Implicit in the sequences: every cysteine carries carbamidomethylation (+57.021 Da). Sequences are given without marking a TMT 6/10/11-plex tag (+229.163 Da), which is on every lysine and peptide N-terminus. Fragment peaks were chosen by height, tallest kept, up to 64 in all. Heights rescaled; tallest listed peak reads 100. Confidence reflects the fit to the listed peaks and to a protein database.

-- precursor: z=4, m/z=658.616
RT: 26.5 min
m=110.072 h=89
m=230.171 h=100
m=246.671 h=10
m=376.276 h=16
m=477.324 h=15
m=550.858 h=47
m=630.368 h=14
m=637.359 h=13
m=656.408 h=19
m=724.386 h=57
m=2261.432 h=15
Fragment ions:
| m/z | ion |
|---|---|
| 376.28 | y1 |
| 477.32 | y2 |
| 637.36 | y3 |
| 724.39 | y4 |
| 630.37 | b4 |
| 550.86 | b6^2 |
| 656.41 | b8^2 |
| 110.07 | imm(H) |
| 230.17 | intact tag |
Top candidate: EGTLLKPNMVTAGHSCTK 0.90
Molecular formula: C105[13C]12H198N27[15N]3O33S2
Theoretical neutral mass: 2630.4493 Da
Matched intensity: 94%
Backbone bonds with an ion: 7 of 17
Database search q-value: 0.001
Species: Danio rerio

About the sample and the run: Species of origin: Danio rerio. Sample details: material: liver; time: 21 days exposure. The protease here was trypsin. Note that the instrument was Q Exactive.